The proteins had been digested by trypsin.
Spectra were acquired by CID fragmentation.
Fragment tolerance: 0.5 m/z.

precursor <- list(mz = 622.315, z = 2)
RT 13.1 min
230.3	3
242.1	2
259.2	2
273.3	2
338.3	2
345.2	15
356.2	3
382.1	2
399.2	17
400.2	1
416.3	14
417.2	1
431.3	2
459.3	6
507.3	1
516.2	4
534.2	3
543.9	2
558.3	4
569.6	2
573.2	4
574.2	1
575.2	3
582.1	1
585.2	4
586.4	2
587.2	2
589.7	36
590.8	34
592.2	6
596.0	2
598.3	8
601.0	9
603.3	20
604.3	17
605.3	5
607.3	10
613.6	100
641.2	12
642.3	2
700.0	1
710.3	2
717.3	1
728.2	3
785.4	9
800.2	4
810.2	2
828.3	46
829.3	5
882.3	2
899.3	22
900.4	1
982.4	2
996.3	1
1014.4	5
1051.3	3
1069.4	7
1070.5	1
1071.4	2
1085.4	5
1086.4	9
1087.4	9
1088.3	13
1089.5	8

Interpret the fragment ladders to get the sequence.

Precursor: m/z 622.315; charge: 2+; neutral mass: 1242.615 Da.

y ions, from the C-terminus, starting at water plus a proton (19.018):
y(n) 416.3: +397.3 = a stretch of undetermined residues
y(n) 641.2: +224.9 = a gap (could be P + Q, in either order)
y(n) 728.2: +87.0 = S
y(n) 785.4: +57.2 = G
y(n) 899.3: +113.9 = N
Last y -> MH+ (whole peptide): 344.3 = D with the terminal +229.16

With a proton (1.007) as the starting point, the b ladder from the N-terminus reads:
b1 345.2: +344.2 = D with the terminal +229.16
b2 459.3: +114.1 = N
b3 516.2: +56.9 = G
b4 603.3: +87.1 = S
b6 828.3: +225.0 = a gap (could be P + Q, in either order)
b8 982.4: +154.1 = a gap (could be G + P, in either order)
b9 1069.4: +87.0 = S
From the last b ion up to MH+ less water: 156.2 = R

Reading, N- to C-terminus: (tmt)-DNGS[225.0 Da][154.1 Da]SR (unresolved stretches are given as masses).

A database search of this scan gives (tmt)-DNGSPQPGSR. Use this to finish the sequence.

PQ weighs 225.111, for the gap of 225.0.
PG weighs 154.074, for the gap of 154.1.
Peptide mass: 1242.616 Da (calculated).

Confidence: 0.99
Peak assignments:
  345.2 b1
  399.2 y4-NH3
  400.2 y4-NH3 isotope
  416.3 y4
  417.2 y4 isotope
  459.3 b2
  516.2 b3
  575.2 a4
  585.2 b4-H2O
  603.3 b4
  613.6 precursor-H2O(2+)
  641.2 y6
  642.3 y6 isotope
  728.2 y7
  785.4 y8
  828.3 b6
  829.3 b6 isotope
  882.3 y9-NH3
  899.3 y9
  900.4 y9 isotope
  982.4 b8
  1051.3 b9-H2O
  1069.4 b9
  1070.5 b9 isotope